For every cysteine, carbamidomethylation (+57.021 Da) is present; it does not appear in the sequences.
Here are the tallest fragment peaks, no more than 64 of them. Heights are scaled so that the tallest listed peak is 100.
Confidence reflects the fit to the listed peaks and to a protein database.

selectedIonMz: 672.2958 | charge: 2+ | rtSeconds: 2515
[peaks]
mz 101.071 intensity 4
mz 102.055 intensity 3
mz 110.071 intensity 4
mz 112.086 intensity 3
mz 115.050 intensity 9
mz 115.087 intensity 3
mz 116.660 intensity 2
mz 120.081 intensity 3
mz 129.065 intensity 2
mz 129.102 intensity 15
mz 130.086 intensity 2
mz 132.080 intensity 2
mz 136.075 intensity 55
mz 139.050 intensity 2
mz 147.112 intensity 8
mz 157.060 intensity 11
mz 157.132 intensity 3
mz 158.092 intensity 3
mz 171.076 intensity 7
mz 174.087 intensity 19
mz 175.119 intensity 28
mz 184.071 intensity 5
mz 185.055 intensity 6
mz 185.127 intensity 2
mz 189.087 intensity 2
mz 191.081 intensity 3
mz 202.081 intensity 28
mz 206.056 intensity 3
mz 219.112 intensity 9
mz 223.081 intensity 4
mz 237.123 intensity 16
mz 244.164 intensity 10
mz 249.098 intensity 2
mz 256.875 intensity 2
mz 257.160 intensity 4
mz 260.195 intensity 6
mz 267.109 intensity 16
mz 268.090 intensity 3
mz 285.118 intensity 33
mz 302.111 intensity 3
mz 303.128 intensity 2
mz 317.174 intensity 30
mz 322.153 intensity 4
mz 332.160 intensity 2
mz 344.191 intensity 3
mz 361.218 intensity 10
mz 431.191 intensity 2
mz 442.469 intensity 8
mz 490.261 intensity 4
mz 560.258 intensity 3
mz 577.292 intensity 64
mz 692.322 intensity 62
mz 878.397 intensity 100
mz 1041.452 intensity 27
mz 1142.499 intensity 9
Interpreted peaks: 175.119 = y1, 361.218 = y3, 490.261 = y4, 577.292 = y5, 692.322 = y6, 878.397 = y7, 1041.452 = y8, 1142.499 = y9, 202.081 = b2, 303.128 = b3, 158.092 = y1-NH3, 257.160 = y2-NH3, 344.191 = y3-NH3, 431.191 = y7-NH3²⁺, 184.071 = b2-H2O, 185.055 = b2-NH3, 285.118 = b3-H2O, 174.087 = a2, 171.076 = internal-ST-H2O, 189.087 = internal-ST, 302.111 = internal-WD, 102.055 = imm. E, 112.086 = imm. R-NH3, 136.075 = imm. Y
Sequence: NSTYWDSESVR
Probability: 99%
Lower-ranked matches: none in contention
Modified residues: none; Elemental formula: C57H82N16O22; Precursor error: -1.4 ppm; From protein: Solute-binding protein family 5 domain-containing protein (HMPREF9195_01998, A0AA87TE60); Residues: 231-241; Observed mass: 1342.577 Da; Residues the ladder does not order: N1-S2, S9-V10

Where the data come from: Experimental condition: material: cell pellet. Cleavage enzyme: trypsin. Spectrometer: Q Exactive.